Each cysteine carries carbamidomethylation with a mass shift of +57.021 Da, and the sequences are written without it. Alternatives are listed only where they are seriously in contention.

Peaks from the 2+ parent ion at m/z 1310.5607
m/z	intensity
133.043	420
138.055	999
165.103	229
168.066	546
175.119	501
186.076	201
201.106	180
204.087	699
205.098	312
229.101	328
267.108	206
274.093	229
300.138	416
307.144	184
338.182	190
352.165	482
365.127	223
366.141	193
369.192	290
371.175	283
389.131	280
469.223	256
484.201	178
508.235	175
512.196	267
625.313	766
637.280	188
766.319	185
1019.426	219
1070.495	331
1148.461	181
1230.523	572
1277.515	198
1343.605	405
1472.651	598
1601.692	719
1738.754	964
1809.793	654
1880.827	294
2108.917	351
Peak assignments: 175.119: y1 +R, 338.182: y2 +Y, 469.223: y3 +M, 625.313: y5 +GV, 1070.495: y9, 1230.523: y10 +C, 1343.605: y11 +I, 1472.651: y12 +E, 1601.692: y13 +E, 1738.754: y14 +H, 1809.793: y15 +A, 1880.827: y16 +A, 2108.917: y18 +PM, 205.098: b2 +FG, 352.165: b3 +F, 512.196: b4 +C, 1019.426: b9, 1148.461: b10 +E, 1277.515: b11 +E, 484.201: a4, 201.106: internal-PM-CO, 229.101: internal-PM, 267.108: internal-HE, 300.138: internal-PMA, 365.127: internal-GFC, 371.175: internal-PMAA, 389.131: internal-CPM, 508.235: internal-PMAAH, 637.280: internal-PMAAHE, 133.043: Imm-C(cam)
Peptide call: FGFCPMAAHEEICTTNEGVMYR [very high]
Mods: only the fixed ones
Chemical formula: C112H166N30O35S4
Error: +2.1 ppm
Cleavages seen: 15 of 21
Source protein: Fibronectin (FN1, Q28377)
Location: 458-479
Residues whose order the peaks leave open: F1-G2, P5-M6, T14-E17, G18-V19

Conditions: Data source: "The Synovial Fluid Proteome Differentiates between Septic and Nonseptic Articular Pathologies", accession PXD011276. This sample is of Equus caballus origin. Sample details: material: synovial fluid; health: osteochondrosis; extract: ProteoMiner low-abundance protein enrichment, on-bead tryptic digest. Protein cleavage by trypsin. The instrument in this experiment was Q Exactive.